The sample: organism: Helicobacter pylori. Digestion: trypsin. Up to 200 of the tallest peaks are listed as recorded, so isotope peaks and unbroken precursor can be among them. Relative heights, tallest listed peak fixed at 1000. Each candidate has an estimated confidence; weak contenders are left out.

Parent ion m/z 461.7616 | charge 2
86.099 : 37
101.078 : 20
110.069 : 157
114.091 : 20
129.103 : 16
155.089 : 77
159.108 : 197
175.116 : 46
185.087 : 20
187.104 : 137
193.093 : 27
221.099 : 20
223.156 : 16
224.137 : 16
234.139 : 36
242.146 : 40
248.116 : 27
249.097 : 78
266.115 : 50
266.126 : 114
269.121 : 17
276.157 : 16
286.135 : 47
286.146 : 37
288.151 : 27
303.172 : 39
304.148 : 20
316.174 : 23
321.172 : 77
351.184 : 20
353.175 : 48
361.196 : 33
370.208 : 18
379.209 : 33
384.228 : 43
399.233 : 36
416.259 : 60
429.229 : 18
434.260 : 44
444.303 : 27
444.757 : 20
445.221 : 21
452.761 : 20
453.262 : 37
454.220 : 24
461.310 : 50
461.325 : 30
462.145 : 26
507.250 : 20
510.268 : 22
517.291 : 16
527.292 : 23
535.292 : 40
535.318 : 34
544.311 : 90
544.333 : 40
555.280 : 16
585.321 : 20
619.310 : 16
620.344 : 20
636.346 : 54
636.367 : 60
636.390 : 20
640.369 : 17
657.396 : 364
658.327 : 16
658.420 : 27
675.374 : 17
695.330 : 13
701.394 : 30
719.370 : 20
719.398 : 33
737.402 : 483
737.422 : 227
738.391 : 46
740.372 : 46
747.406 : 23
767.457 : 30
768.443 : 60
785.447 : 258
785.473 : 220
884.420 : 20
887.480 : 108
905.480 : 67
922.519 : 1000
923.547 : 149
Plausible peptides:
1. HQLQLQR [99%]
Modified residues: none
Formula: C39H67N15O11
Intensity explained: 26%
Bonds covered: 6 of 6
Stretches of unproven order: none
Assignments: 86.10 imm(L/I); 110.07 imm(H); 175.12 y1+; 248.12 b2-H2O+; 249.10 b2-NH3+; 266.13 b2+; 286.15 y2-NH3+; 303.17 y2+; 361.20 b3-H2O+; 379.21 b3+; 399.23 y3-NH3+; 416.26 y3+; 452.76 prec-H2O++; 527.29 y4-NH3+; 544.31 y4+; 620.34 b5+; 640.37 y5-NH3+; 657.40 y5+; 768.44 y6-NH3+; 785.47 y6+